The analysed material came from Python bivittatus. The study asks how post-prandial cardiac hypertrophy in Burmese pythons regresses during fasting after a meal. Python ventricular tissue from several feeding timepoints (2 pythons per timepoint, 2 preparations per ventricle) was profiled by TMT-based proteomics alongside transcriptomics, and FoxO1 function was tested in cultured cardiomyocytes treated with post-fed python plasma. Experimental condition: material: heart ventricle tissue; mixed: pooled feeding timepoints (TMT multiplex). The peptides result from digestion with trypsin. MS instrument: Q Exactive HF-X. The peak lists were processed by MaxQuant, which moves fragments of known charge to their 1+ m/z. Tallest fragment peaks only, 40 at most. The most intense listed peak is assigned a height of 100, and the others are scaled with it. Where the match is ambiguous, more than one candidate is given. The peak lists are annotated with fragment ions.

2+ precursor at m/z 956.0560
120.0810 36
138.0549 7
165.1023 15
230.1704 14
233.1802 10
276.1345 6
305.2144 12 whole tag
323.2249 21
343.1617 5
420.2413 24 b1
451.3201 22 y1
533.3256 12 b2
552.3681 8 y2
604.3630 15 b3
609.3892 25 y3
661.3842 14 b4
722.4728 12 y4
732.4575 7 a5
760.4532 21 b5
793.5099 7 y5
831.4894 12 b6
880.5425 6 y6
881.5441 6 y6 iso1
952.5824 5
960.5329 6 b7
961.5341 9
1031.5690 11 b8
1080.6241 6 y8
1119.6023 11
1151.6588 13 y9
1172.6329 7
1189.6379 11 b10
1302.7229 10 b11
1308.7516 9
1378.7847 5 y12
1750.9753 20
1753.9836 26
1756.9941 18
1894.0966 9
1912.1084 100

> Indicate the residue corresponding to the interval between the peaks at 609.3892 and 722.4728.
The peaks are 113.0836 apart, matching leucine or isoleucine (L/I) with residue mass 113.0841.

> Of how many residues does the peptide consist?
Residues: 14.

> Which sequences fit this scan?
[+304.2071]-DLAGVAEASALGTK[+304.2071], almost certain